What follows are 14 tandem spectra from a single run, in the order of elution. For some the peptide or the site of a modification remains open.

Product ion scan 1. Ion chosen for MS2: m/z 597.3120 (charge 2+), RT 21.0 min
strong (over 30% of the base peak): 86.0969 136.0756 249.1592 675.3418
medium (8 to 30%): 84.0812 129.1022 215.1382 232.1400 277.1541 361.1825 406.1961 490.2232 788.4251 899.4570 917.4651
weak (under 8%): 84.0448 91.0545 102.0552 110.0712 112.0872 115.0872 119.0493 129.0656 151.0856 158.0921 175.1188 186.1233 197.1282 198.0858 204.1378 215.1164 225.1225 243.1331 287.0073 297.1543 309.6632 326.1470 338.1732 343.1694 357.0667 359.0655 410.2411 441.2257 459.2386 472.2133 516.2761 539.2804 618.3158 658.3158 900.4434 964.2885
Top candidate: YIEIGKEEGR
Match confidence: very strong
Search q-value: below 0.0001
Neutral mass: 1192.609 Da
Peak identities: 249.1592 (a(2)) | 136.0756 (Y immonium) | 86.0969 (L/I immonium) | 675.3418 (y(6)) | 277.1541 (b(2)) | 788.4251 (y(7)) | 232.1400 (y(2)) | 917.4651 (y(8)) | 899.4570 (y(8)-H2O) | 215.1382 (int IE-CO) | 361.1825 (y(3)) | 84.0812 (K-NH3 immonium) | 406.1961 (b(3)) | 490.2232 (y(4)) | 243.1331 (int IE) | 186.1233 (int GK) | 175.1188 (y(1)) | 338.1732 (y(6) 2+) | 618.3158 (y(5)) | 158.0921 (y(1)-NH3) | 84.0448 (E-H2O immonium) | 112.0872 (R-NH3 immonium) | 309.6632 (y(5) 2+) | 472.2133 (y(4)-H2O) | 102.0552 (E immonium) | 459.2386 (y(8) 2+) | 215.1164 (y(2)-NH3) | 225.1225 (int IE-H2O) | 343.1694 (y(3)-H2O) | 900.4434 (y(8)-NH3) | 658.3158 (y(6)-NH3)

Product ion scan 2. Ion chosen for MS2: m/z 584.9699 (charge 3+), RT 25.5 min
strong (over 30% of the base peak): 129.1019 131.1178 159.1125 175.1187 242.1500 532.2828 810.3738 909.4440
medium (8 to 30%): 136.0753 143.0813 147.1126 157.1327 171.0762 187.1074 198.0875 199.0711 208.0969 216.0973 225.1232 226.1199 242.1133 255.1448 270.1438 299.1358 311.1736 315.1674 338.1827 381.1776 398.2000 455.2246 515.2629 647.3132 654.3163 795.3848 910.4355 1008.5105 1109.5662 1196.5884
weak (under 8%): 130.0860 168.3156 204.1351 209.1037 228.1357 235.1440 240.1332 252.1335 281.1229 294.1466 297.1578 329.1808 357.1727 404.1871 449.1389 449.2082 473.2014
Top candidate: LQSVQSTVVYDKNDR via the M+1 peak
Match confidence: strong
Neutral mass: 1751.888 Da (M+1 peak)
Peak identities: 532.2828 (y(4)) | 175.1187 (y(1)) | 810.3738 (y(6)) | 909.4440 (y(7)) | 242.1500 (b(2)) | 159.1125 (int SV-CO) | 225.1232 (b(2)-NH3) | 1196.5884 (y(10)) | 647.3132 (y(5)) | 1008.5105 (y(8)) | 198.0875 (int QS-H2O) | 216.0973 (int QS) | 187.1074 (int SV) | 136.0753 (Y immonium) | 455.2246 (y(7) 2+) | 311.1736 (b(3)-H2O) | 654.3163 (y(11)-NH3 2+) | 315.1674 (int QSV) | 1109.5662 (y(9)) | 228.1357 (int VQ) | 329.1808 (b(3)) | 297.1578 (int QSV-H2O) | 404.1871 (y(3)) | 473.2014 (int DKND)

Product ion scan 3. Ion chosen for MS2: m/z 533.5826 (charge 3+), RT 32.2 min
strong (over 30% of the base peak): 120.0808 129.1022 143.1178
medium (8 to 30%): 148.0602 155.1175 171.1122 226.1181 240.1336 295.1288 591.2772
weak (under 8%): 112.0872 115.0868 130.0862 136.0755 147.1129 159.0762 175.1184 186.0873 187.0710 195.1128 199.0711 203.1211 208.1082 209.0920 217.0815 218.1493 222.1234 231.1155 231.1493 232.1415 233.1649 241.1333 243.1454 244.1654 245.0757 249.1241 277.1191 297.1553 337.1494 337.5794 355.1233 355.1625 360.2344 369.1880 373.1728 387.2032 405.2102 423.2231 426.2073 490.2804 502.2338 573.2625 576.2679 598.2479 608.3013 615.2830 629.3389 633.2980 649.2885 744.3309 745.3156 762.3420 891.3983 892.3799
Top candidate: VADEKFEGDANKFE
Match confidence: strong
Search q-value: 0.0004
Taxon: Priestia megaterium
Neutral mass: 1597.726 Da
Peak identities: 120.0808 (F immonium) | 143.1178 (a(2)) | 171.1122 (b(2)) | 295.1288 (y(2)) | 591.2772 (y(5)-NH3) | 148.0602 (y(1)) | 405.2102 (y(3)-H2O) | 762.3420 (y(7)-H2O) | 423.2231 (y(3)) | 355.1625 (int DEK-H2O) | 608.3013 (y(5)) | 373.1728 (int DEK) | 277.1191 (y(2)-H2O)

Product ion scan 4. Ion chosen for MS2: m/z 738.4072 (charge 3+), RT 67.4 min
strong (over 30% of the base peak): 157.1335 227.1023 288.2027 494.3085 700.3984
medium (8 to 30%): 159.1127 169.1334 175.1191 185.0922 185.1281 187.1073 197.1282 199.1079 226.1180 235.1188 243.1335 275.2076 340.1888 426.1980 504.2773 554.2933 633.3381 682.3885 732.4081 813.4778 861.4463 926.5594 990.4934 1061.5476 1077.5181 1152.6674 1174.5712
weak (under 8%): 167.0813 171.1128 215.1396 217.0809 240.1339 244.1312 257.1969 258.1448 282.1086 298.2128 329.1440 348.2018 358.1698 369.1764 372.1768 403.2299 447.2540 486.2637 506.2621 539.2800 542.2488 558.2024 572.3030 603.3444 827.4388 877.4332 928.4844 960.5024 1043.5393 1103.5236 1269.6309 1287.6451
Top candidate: AILEEKEFTPEILPVGGDKK
Match confidence: very strong
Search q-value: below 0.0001
Taxon: Priestia megaterium
Neutral mass: 2212.200 Da
Peak identities: 700.3984 (y(7)) | 157.1335 (a(2)) | 426.1980 (int PVGGD) | 554.2933 (int PVGGDK) | 504.2773 (y(5)) | 813.4778 (y(8)) | 340.1888 (int PEI) | 185.1281 (b(2)) | 275.2076 (y(2)) | 1152.6674 (y(11)) | 732.4081 (p-H2O 3+) | 1061.5476 (b(9)) | 682.3885 (y(7)-H2O) | 926.5594 (y(9)) | 187.1073 (y(3)-NH3 2+) | 1287.6451 (b(11)) | 603.3444 (y(6)) | 960.5024 (b(8)) | 257.1969 (y(2)-H2O) | 372.1768 (int LEE) | 329.1440 (int VGGD) | 358.1698 (int GGDK) | 1269.6309 (b(11)-H2O) | 244.1312 (y(5)-NH3 2+) | 506.2621 (int KEFT) | 1043.5393 (b(9)-H2O) | 486.2637 (y(5)-H2O) | 298.2128 (b(3)) | 447.2540 (y(4))

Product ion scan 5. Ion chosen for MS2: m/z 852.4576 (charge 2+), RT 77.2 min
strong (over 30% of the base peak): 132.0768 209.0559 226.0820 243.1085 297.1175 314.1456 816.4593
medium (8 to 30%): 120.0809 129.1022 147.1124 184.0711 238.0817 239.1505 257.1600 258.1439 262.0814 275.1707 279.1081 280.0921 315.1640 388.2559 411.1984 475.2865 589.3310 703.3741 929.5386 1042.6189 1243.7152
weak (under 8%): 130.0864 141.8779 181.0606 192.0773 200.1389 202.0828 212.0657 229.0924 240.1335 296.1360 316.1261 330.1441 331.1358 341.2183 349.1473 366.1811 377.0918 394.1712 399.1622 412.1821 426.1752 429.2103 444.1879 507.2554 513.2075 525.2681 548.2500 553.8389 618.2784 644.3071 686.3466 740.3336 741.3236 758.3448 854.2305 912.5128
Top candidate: NQAFSNLLLNNSIQK
Match confidence: very strong
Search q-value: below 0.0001
Taxon: Priestia megaterium
Neutral mass: 1702.901 Da
Peak identities: 243.1085 (b(2)) | 226.0820 (b(2)-NH3) | 314.1456 (b(3)) | 297.1175 (b(3)-NH3) | 816.4593 (y(7)) | 258.1439 (y(2)-NH3) | 929.5386 (y(8)) | 703.3741 (y(6)) | 120.0809 (F immonium) | 129.1022 (y(1)-H2O) | 257.1600 (y(2)-H2O) | 315.1640 (int SNL) | 275.1707 (y(2)) | 475.2865 (y(4)) | 184.0711 (int SN-H2O) | 147.1124 (y(1)) | 1243.7152 (y(11)) | 589.3310 (y(5)) | 388.2559 (y(3)) | 1042.6189 (y(9)) | 296.1360 (b(3)-H2O) | 229.0924 (int NN) | 686.3466 (y(6)-NH3) | 429.2103 (int LNNS) | 316.1261 (int NNS) | 912.5128 (y(8)-NH3) | 130.0864 (y(1)-NH3) | 202.0828 (int SN) | 341.2183 (int NLL) | 349.1473 (int FSN) | 444.1879 (b(4)-NH3) | 548.2500 (b(5)) | 758.3448 (b(7)-NH3)

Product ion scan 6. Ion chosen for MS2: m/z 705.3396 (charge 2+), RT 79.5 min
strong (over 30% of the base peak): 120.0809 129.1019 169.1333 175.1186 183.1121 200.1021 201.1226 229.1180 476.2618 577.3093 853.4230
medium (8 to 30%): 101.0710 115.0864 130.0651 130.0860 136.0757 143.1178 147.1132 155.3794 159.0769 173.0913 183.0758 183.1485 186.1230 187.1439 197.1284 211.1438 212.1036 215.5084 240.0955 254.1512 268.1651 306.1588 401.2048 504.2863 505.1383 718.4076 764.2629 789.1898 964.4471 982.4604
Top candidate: LDAQEFETGLMR
Match confidence: very strong
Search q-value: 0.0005
Taxon: Priestia megaterium
Neutral mass: 1408.665 Da
Peak identities: 229.1180 (b(2)) | 853.4230 (y(7)) | 577.3093 (y(5)) | 175.1186 (y(1)) | 476.2618 (y(4)) | 120.0809 (F immonium) | 200.1021 (int AQ) | 201.1226 (a(2)) | 982.4604 (y(8)) | 306.1588 (y(2)) | 101.0710 (Q immonium) | 964.4471 (y(8)-H2O) | 159.0769 (int TG) | 401.2048 (int ETGL)

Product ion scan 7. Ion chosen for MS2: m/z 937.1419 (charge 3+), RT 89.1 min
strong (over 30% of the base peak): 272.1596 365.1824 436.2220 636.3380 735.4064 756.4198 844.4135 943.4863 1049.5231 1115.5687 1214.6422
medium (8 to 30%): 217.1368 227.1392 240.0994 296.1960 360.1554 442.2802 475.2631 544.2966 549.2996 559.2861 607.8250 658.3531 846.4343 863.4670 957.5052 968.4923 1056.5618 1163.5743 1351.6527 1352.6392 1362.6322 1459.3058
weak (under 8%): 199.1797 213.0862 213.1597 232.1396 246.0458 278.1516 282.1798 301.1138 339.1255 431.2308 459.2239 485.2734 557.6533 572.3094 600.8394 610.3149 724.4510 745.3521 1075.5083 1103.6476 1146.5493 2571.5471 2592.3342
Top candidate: TAVVGEKAPDFVLMSTNGEQVSLASMK
Match confidence: very strong
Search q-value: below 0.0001
Taxon: Priestia megaterium
Neutral mass: 2808.404 Da
Peak identities: 1115.5687 (b(11)) | 636.3380 (y(6)) | 272.1596 (b(3)) | 365.1824 (y(3)) | 1214.6422 (b(12)) | 436.2220 (y(4)) | 735.4064 (y(7)) | 1049.5231 (y(10)) | 756.4198 (b(8)) | 549.2996 (y(5)) | 360.1554 (int PDF) | 863.4670 (y(8)) | 1163.5743 (y(11)) | 1351.6527 (y(13)) | 846.4343 (y(8)-NH3) | 607.8250 (b(12) 2+) | 968.4923 (b(10)) | 459.2239 (int PDFV) | 572.3094 (int PDFVL) | 278.1516 (y(2)) | 213.0862 (int PD) | 1146.5493 (y(11)-NH3) | 213.1597 (int VL) | 301.1138 (int NGE) | 431.2308 (int VLMS)

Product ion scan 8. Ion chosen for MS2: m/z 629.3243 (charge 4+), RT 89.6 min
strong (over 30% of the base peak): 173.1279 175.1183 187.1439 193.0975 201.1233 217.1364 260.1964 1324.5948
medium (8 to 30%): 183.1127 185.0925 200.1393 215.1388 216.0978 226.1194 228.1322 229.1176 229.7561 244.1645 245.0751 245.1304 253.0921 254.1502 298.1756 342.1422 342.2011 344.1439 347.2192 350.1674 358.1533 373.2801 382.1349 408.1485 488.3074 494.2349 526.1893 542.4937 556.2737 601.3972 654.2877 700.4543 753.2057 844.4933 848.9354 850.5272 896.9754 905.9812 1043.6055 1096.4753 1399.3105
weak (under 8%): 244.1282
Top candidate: SGNTTIMIGTDDHKVDEVLDIIK
Match confidence: strong
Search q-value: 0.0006
Taxon: Priestia megaterium
Neutral mass: 2513.268 Da
Peak identities: 187.1439 (y(3) 2+) | 260.1964 (y(2)) | 373.2801 (y(3)) | 488.3074 (y(4)) | 1043.6055 (y(9)) | 896.9754 (y(16)-NH3 2+) | 556.2737 (b(6)-H2O) | 700.4543 (y(6)) | 601.3972 (y(5)) | 342.2011 (int EVL) | 848.9354 (y(15) 2+) | 344.1439 (int VDE) | 342.1422 (b(4)-H2O)

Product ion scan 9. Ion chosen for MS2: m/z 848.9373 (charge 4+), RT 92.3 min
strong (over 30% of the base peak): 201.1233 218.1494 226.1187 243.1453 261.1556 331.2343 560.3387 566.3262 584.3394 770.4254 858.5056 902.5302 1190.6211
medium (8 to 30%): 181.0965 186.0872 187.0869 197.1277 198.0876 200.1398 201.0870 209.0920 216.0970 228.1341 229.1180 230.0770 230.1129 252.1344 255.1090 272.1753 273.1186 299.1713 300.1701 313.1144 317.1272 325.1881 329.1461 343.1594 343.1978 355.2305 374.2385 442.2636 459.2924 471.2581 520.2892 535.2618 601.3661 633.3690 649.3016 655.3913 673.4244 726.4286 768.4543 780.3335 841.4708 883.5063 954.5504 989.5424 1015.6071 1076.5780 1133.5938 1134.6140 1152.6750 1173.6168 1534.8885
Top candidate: LSPNSHVNMSQSTNDVFPTAIHISTLNLLNK
Match confidence: strong
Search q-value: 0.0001
Taxon: Priestia megaterium
Neutral mass: 3391.720 Da
Peak identities: 201.1233 (b(2)) | 584.3394 (y(5)-NH3) | 902.5302 (y(8)) | 243.1453 (y(2)-H2O) | 261.1556 (y(2)) | 1152.6750 (y(10)) | 1534.8885 (y(14)) | 1015.6071 (y(9)) | 374.2385 (y(3)) | 601.3661 (y(5))

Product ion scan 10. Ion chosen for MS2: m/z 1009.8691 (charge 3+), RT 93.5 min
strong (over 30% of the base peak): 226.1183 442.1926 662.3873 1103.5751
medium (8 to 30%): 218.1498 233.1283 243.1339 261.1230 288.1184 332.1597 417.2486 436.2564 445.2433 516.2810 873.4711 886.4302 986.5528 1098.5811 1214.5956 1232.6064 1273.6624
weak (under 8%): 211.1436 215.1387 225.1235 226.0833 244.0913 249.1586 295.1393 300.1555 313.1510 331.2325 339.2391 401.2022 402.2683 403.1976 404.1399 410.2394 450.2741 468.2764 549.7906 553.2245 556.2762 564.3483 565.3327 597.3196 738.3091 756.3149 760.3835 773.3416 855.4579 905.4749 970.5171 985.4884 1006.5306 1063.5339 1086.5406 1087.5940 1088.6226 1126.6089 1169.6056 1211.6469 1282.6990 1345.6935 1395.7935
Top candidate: LAPQPLKEEYLLTGELEPTNEPYAIAK
Match confidence: very strong
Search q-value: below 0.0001
Taxon: Priestia megaterium
Neutral mass: 3026.585 Da
Peak identities: 1103.5751 (y(10)) | 662.3873 (y(6)) | 442.1926 (int EPTN) | 332.1597 (int PYA) | 218.1498 (y(2)) | 436.2564 (int PQPL) | 1232.6064 (y(11)) | 288.1184 (int TGE) | 1214.5956 (y(11)-H2O) | 445.2433 (int PYAI) | 516.2810 (int PYAIA) | 1282.6990 (b(11)) | 905.4749 (y(8)) | 331.2325 (y(3)) | 339.2391 (int PLK) | 760.3835 (int PLKEEY) | 597.3196 (int PLKEE) | 402.2683 (y(4)) | 1006.5306 (y(9)) | 313.1510 (int PTN) | 401.2022 (int LTGE) | 295.1393 (int PTN-H2O) | 410.2394 (b(4)) | 1395.7935 (b(12)) | 1345.6935 (y(12)) | 1169.6056 (b(10)) | 564.3483 (int PQPLK) | 300.1555 (int GEL) | 1086.5406 (y(10)-NH3) | 565.3327 (y(5))

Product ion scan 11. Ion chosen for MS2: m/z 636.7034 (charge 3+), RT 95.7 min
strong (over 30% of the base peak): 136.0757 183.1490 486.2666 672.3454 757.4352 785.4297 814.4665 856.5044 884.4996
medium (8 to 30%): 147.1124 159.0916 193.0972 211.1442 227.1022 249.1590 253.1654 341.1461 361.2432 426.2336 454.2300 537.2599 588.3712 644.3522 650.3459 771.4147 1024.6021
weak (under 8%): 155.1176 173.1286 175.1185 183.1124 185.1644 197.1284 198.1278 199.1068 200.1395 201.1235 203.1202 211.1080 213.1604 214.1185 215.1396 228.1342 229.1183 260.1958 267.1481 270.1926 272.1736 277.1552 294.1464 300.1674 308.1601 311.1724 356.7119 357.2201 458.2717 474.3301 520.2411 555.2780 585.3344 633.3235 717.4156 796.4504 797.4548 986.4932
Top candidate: IRSEWIVPLPENLTLK
Match confidence: moderate
Alternatives: LRSEWIVPLPENLTLK - very weak
Neutral mass: 1907.088 Da
Peak identities, assuming the first: 814.4665 (y(7)) | 785.4297 (b(6)) | 672.3454 (b(5)) | 757.4352 (a(6)) | 183.1490 (int PL-CO) | 486.2666 (b(4)) | 856.5044 (a(7)) | 884.4996 (b(7)) | 341.1461 (int PEN) | 1024.6021 (y(9)) | 454.2300 (int LPEN) | 227.1022 (int PE) | 211.1442 (int PL) | 159.0916 (W immonium) | 588.3712 (y(5)) | 644.3522 (a(5)) | 253.1654 (b(2)-NH3) | 147.1124 (y(1)) | 361.2432 (y(3)) | 199.1068 (int PE-CO) | 555.2780 (int PENLT) | 185.1644 (int IV-CO) | 270.1926 (b(2)) | 228.1342 (int NL) | 197.1284 (int VP) | 717.4156 (y(6)) | 357.2201 (b(3)) | 458.2717 (a(4)) | 200.1395 (int NL-CO) | 260.1958 (y(2)) | 474.3301 (y(4)) | 215.1396 (int LT) | 796.4504 (y(7)-H2O) | 213.1604 (int IV)

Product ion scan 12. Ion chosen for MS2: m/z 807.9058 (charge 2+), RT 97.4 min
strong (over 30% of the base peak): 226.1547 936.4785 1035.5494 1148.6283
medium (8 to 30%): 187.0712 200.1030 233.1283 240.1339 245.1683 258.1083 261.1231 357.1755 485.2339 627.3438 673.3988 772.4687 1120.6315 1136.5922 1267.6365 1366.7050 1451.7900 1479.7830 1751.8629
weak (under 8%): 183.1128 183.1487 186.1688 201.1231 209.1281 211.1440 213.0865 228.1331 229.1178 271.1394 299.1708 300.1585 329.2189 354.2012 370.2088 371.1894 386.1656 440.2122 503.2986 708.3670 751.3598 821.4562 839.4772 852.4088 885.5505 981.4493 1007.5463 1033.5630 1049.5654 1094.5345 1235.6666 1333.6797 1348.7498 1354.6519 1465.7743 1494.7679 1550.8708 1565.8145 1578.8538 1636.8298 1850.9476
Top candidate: LFPYLETFEQAEK
Match confidence: strong
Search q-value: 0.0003
Taxon: Priestia megaterium
Neutral mass: 1613.797 Da
Peak identities: 1094.5345 (y(9)) | 852.4088 (y(7)) | 981.4493 (y(8)) | 751.3598 (y(6)) | 1354.6519 (y(11))

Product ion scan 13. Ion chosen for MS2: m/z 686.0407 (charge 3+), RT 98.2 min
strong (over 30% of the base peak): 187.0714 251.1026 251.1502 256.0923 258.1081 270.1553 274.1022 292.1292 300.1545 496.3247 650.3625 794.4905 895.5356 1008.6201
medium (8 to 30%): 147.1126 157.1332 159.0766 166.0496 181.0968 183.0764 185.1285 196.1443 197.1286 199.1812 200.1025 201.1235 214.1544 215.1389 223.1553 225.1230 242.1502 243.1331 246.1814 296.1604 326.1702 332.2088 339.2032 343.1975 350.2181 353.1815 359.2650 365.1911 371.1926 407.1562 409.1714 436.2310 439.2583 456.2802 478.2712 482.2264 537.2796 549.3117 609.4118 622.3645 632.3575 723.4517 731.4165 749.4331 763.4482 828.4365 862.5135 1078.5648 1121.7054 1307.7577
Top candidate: ASDYQLAGELLTANLHLVK
Match confidence: very strong
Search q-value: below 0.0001
Taxon: Priestia megaterium
Neutral mass: 2055.100 Da
Peak identities: 895.5356 (y(8)) | 256.0923 (b(3)-H2O) | 1008.6201 (y(9)) | 258.1081 (int AGE) | 274.1022 (b(3)) | 496.3247 (y(4)) | 794.4905 (y(7)) | 300.1545 (int GEL) | 723.4517 (y(6)) | 371.1926 (int LAGE) | 147.1126 (y(1)) | 159.0766 (b(2)) | 1121.7054 (y(10)) | 242.1502 (int LAG) | 359.2650 (y(3)) | 407.1562 (int DYQ) | 246.1814 (y(2)) | 1307.7577 (y(12)) | 609.4118 (y(5)) | 436.2310 (int ANLH) | 350.2181 (int HLV) | 365.1911 (int NLH)

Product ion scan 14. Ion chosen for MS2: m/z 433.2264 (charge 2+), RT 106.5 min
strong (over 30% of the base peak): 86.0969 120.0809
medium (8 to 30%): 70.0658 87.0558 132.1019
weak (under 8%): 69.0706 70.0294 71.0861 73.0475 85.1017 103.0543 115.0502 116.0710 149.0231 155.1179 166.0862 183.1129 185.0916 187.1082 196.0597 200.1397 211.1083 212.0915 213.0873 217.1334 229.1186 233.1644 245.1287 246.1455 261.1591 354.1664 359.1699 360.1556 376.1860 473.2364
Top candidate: FLDPFNL
Match confidence: strong
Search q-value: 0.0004
Taxon: Priestia megaterium
Neutral mass: 864.438 Da
Peak identities: 120.0809 (F immonium) | 86.0969 (L/I immonium) | 132.1019 (y(1)) | 87.0558 (N immonium) | 70.0658 (P immonium) | 233.1644 (a(2)) | 217.1334 (int PF-CO) | 376.1860 (b(3)) | 229.1186 (y(2)-NH3) | 245.1287 (int PF) | 261.1591 (b(2)) | 360.1556 (int DPF) | 185.0916 (int DP-CO) | 359.1699 (int PFN) | 213.0873 (int DP) | 246.1455 (y(2)) | 473.2364 (b(4))

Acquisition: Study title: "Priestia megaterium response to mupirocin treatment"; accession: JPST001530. The biological source of the sample is Priestia megaterium NBRC 15308 = ATCC 14581. The study examines the expression of two isoleucyl-tRNA synthetase genes (ileS1, constitutive; ileS2, stress-induced and conferring mupirocin resistance) in Priestia megaterium. Cells were grown under control conditions and with mupirocin, and their proteomes were analysed. The sample: strain: NBRC 15308 (ATCC 14581). Proteins were subjected to digestion with trypsin. The spectra were recorded on Q Exactive.